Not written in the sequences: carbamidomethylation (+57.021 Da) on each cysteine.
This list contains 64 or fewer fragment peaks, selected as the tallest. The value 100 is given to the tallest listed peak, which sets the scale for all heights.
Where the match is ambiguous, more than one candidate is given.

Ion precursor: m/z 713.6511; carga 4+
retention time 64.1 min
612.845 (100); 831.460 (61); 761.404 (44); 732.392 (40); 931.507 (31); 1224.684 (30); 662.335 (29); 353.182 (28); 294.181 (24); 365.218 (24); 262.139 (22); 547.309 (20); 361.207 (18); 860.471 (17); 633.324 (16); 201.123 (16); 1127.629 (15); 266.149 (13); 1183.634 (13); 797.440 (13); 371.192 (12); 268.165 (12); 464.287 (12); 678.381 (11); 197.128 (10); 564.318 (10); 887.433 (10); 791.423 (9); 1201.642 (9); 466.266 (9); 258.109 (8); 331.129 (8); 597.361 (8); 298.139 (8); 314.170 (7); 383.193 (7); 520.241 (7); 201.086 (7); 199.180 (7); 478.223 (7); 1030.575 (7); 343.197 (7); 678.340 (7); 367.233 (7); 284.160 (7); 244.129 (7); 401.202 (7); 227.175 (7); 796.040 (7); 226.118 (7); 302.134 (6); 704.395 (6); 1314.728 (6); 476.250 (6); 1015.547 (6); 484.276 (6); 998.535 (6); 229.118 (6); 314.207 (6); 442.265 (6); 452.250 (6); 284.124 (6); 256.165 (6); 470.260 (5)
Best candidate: DKFEIVVPSVSILAEPPVAVVDSVVDK
Confidence: secure, 99%
Mods: none
Formula: C131H215N29O41
Calculated mass: 2850.5630 Da
Precursor mass error: +4.3 ppm
From protein: Sulfate ABC transporter, periplasmic sulfate-binding protein (Cthe_2531, A3DIF4)
Residues: 251-277
Peak annotations:
y12²⁺ 612.845
b7 831.460
y7 761.404
b6 732.392
y9 931.507
y12 1224.684
y6 662.335
int PPV 294.181
int PPVA 365.218
y2 262.139
y5 547.309
y3 361.207
y8 860.471
b5 633.324
int SI 201.123
y11 1127.629
int VPS-H2O 266.149
b11-H2O 1183.634
int PSVS 371.192
int PVA 268.165
int PPVAV 464.287
int VP 197.128
y11²⁺ 564.318
b11 1201.642
int PSVSIL 597.361
int AEP 298.139
int LAE 314.170
b4 520.241
int AE 201.086
int IL-CO 199.180
y10 1030.575
y3-H2O 343.197
int PVAV 367.233
int VPS 284.160
b2 244.129
int VVDS 401.202
int IL 227.175
b2-H2O 226.118
int VDS 302.134
a6 704.395
b12 1314.728
b9 1015.547
int PSVSI 484.276
int SIL 314.207
y4-H2O 442.265
int VDS-H2O 284.124

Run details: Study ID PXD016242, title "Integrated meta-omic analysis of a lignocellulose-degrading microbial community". Conditions of this sample: organism: SEM1b microbial consortium (Ruminiclostridium thermocellum, Coprothermobacter proteolyticus, Methanothermobacter thermautotrophicus and others); material: cells from culture; medium: spruce cellulose medium; time: 13 h. Digestion enzyme: trypsin. Recorded with HCD fragmentation (instrument: Q Exactive).